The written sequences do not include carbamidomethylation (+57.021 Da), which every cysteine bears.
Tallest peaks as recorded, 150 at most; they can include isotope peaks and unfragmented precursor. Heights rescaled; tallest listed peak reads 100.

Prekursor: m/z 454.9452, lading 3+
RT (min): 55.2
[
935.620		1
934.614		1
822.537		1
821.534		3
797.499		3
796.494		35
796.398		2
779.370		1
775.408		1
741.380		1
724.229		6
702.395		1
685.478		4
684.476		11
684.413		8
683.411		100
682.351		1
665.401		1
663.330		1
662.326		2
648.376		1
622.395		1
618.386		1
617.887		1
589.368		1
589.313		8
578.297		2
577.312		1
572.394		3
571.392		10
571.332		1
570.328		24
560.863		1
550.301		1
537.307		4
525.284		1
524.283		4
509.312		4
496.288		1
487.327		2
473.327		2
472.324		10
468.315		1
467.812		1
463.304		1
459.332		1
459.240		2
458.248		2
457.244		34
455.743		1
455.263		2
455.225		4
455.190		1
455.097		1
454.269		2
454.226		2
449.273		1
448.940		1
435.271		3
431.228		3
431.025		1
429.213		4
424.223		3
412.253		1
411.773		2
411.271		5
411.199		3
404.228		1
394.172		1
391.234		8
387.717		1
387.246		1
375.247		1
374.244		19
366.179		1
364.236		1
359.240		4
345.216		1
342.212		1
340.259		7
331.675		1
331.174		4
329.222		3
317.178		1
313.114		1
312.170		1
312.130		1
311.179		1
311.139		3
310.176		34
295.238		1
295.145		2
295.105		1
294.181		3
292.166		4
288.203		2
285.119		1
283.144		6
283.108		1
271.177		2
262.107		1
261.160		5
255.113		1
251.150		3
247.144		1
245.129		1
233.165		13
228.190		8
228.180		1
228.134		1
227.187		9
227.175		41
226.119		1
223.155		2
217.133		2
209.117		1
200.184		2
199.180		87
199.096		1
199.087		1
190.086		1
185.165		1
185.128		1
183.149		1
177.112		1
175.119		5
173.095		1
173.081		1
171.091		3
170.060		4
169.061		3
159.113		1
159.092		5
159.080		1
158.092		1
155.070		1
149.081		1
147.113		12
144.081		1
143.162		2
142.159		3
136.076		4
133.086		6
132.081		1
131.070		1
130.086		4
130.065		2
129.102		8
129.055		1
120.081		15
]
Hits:
#1 QGGSVLHLVLALR - good
Elemental formula: C61H107N19O16 | Theoretical neutral mass: 1361.8143 Da | Bond coverage: 11 of 12 | Stretches of unproven order: S4-V5
Fragment assignments: y1+ +R at 175.119, y2+ +L at 288.203, y3+ +A at 359.240, y4+ +L at 472.324, y5+ +V at 571.392, y6+ +L at 684.476, y7+ +H at 821.534, y7++ at 411.271, y8+ +L at 934.614, y8++ at 467.812, y10++ +SV at 560.863, y10+++ at 374.244, y11++ +G at 589.368, y12++ +G at 617.887, b5+ at 429.213, y2-NH3+ at 271.177, y3-NH3+ at 342.212, b2-NH3+ at 169.061, b4-H2O+ at 312.130, b4-NH3+ at 313.114, b5-H2O+ at 411.199, b6-H2O+ at 524.283, b7-NH3+ at 662.326, b7-H2O++ at 331.174, b8-NH3+ at 775.408, b8-H2O++ at 387.717, a2+ at 158.092, precursor-H2O+++ at 448.940, b7-H2O++ M+1 at 331.675, y7++ M+1 at 411.773, precursor-H2O+++ M+1 at 449.273, y8++ M+1 at 468.315, y4+ M+1 at 473.327, b6-H2O+ M+1 at 525.284, y5+ M+1 at 572.394, y12++ M+1 at 618.386, b7-NH3+ M+1 at 663.330, y6+ M+1 at 685.478, y7+ M+1 at 822.537, y8+ M+1 at 935.620

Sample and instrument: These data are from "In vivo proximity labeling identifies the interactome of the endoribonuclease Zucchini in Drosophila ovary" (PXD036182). Taxonomy: Drosophila melanogaster. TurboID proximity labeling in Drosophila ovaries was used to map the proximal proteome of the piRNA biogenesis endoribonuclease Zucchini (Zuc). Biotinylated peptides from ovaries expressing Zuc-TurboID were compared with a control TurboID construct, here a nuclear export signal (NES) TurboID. Digested with trypsin. The measurements used Orbitrap Eclipse as the mass spectrometer and HCD for fragmentation.